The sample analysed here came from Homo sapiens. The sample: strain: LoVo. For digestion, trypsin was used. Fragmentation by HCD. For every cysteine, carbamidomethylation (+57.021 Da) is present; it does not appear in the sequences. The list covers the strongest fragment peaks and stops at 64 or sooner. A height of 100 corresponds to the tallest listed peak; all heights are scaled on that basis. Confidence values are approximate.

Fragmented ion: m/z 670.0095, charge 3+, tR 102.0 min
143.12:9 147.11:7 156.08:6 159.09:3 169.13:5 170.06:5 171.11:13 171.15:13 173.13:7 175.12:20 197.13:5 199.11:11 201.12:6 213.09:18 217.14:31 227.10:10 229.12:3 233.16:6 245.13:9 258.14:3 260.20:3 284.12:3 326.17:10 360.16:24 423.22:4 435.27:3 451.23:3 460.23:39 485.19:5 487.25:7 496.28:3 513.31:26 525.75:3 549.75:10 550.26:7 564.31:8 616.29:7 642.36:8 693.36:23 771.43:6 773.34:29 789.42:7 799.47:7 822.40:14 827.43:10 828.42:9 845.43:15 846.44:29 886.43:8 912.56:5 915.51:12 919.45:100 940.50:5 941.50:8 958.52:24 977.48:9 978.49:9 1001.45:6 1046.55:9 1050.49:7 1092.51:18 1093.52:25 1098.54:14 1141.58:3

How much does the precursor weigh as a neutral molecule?
2007.007 Da, calculated as (m/z − 1.00728) × 3.

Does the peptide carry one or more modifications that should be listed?
Yes, report carbamylation on the N-terminus.

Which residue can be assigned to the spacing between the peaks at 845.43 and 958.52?
With a residue mass of 113.08, leucine or isoleucine (L/I) matches the gap of 113.09.

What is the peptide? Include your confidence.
{"[+43.0058]-KLKTEDSLMPEEEFLR": "99%"}

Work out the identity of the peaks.
ion	m/z
y1	175.12
b7^2	423.22
y3	435.27
y7-H2O^2	451.23
y7^2	460.23
int. PEEE	485.19
y8^2	525.75
y4	564.31
y5	693.36
y6	822.40
b7-H2O	827.43
b7	845.43
y7	919.45
b8-H2O	940.50
b8-NH3	941.50
b8	958.52
y8	1050.49

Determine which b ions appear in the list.
b7 and b8.

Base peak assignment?
Identity of m/z 919.45: y7 - the last 7 residues (PEEEFLR), charge 1+.

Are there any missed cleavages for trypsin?
2, namely after K1 and K3.